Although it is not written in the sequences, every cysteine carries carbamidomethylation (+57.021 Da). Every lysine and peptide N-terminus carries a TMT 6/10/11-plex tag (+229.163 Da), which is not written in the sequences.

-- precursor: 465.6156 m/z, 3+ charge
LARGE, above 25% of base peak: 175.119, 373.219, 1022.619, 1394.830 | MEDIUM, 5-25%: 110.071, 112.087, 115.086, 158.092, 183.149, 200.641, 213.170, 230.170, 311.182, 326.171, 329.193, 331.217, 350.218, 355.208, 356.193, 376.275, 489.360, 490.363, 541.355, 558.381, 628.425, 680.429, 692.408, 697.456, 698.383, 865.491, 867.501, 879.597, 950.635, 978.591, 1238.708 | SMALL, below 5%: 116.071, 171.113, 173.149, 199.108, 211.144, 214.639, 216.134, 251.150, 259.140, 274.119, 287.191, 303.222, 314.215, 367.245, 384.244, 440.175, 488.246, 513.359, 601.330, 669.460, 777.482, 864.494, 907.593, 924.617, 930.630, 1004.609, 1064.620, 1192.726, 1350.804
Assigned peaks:
| m/z | ion |
|---|---|
| 112.087 | imm. R-NH3 |
| 158.092 | y1-NH3 |
| 171.113 | internal PT-CO |
| 175.119 | y1 |
| 183.149 | internal PL-CO |
| 199.108 | internal PT |
| 211.144 | internal PL |
| 230.170 | intact tag |
| 259.140 | y2-NH3 |
| 303.222 | a1 |
| 326.171 | internal PLD |
| 331.217 | b1 |
| 355.208 | y3-H2O |
| 356.193 | y3-NH3 |
| 367.245 | internal PLR |
| 373.219 | y3 |
| 488.246 | y4 |
| 513.359 | a3 |
| 541.355 | b3 |
| 601.330 | y5 |
| 669.460 | a4 |
| 680.429 | b4-NH3 |
| 692.408 | internal PLRPLD |
| 697.456 | b4 |
| 698.383 | y6 |
| 777.482 | b5-NH3 |
| 879.597 | a6 |
| 907.593 | b6 |
| 1004.609 | b7-H2O |
| 1022.619 | b7 |
| 1064.620 | y9 |
| 1394.830 | precursor |
First choice: TPLRPLDPTR
Match confidence: confident
Modified residues: only the fixed ones | Molecular formula: C59[13C]4H108N17[15N]O17 | Mass error: +0.4 ppm | Backbone bonds with an ion: 7 of 9 | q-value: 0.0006 | Protein match: Eukaryotic translation initiation factor 4 gamma 1 (EIF4G1, Q04637) | Residues whose order the peaks leave open: P2-L3, P8-T9

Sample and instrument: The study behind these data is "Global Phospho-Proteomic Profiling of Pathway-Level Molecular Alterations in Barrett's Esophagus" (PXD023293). This sample is of Homo sapiens origin. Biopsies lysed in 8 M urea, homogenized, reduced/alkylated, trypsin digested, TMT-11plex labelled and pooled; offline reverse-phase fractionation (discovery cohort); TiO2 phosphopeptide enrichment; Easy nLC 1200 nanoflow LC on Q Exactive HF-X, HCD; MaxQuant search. Conditions of this sample: material: esophageal biopsy; multiplexed: Barrett's esophagus, paired adjacent normal and non-Barrett's control biopsies. Digestion was done with trypsin. Note that the instrument was Q Exactive HF-X. Note that fragments of known charge are reported as if singly charged.